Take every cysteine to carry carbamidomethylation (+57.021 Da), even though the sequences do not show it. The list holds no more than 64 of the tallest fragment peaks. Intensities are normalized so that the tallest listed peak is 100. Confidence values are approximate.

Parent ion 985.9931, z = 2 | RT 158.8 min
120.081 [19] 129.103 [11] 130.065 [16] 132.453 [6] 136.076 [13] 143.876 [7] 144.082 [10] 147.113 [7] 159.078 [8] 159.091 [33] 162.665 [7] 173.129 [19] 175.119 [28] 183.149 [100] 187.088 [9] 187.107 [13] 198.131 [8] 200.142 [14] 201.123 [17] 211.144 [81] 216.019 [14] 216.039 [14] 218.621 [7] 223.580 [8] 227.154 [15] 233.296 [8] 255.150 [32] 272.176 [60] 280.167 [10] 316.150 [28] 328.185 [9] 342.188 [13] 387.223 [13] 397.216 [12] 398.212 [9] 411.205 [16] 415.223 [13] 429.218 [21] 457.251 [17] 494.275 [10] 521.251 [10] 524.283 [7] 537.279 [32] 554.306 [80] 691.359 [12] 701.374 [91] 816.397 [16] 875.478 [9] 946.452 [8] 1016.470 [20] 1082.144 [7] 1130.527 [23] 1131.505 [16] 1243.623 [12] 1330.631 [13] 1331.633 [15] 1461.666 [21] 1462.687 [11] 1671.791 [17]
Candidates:
1. WIPIMSLNAEDFPPANR, probability 0.99
Monoisotopic mass: 1969.9720 Da; Mass error: -0.2 ppm; Share of listed intensity explained: 65%; Backbone bonds with an ion: 12 of 16; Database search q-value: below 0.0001; Source protein: 8-oxo-dGTP diphosphatase (mutT, B4F0Z7); Protein positions: 107-123
Ion assignments:
120.081 [19](Imm-F) 129.103 [11](none) 130.065 [16](none) 132.453 [6](none) 136.076 [13](none) 143.876 [7](none) 144.082 [10](none) 147.113 [7](none) 159.078 [8](none) 159.091 [33](Imm-W) 162.665 [7](none) 173.129 [19](internal-SL-CO) 175.119 [28](y1) 183.149 [100](internal-IP-CO) 187.088 [9](none) 187.107 [13](none) 198.131 [8](none) 200.142 [14](none) 201.123 [17](internal-SL) 211.144 [81](internal-IP) 216.019 [14](none) 216.039 [14](none) 218.621 [7](none) 223.580 [8](none) 227.154 [15](none) 233.296 [8](none) 255.150 [32](none) 272.176 [60](a2) 280.167 [10](none) 316.150 [28](none) 328.185 [9](none) 342.188 [13](y3-H2O) 387.223 [13](none) 397.216 [12](b3) 398.212 [9](none) 411.205 [16](none) 415.223 [13](none) 429.218 [21](internal-PIMS) 457.251 [17](y4) 494.275 [10](none) 521.251 [10](none) 524.283 [7](none) 537.279 [32](y5-NH3) 554.306 [80](y5) 691.359 [12](none) 701.374 [91](y6) 816.397 [16](y7) 875.478 [9](none) 946.452 [8](none) 1016.470 [20](y9) 1082.144 [7](none) 1130.527 [23](y10) 1131.505 [16](none) 1243.623 [12](y11) 1330.631 [13](y12) 1331.633 [15](y12 M+1) 1461.666 [21](y13) 1462.687 [11](none) 1671.791 [17](y15)

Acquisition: Species in the dataset: Candida albicans and Proteus mirabilis HI4320. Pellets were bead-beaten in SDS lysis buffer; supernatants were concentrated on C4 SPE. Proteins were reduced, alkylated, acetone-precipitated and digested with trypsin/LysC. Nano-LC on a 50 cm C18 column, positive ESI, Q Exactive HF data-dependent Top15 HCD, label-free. Sample details: strain: HI4320; medium: KBM cell culture medium; treatment: none (unconditioned medium); time: 5 h. Protease: trypsin. The mass spectrometer was Q Exactive HF.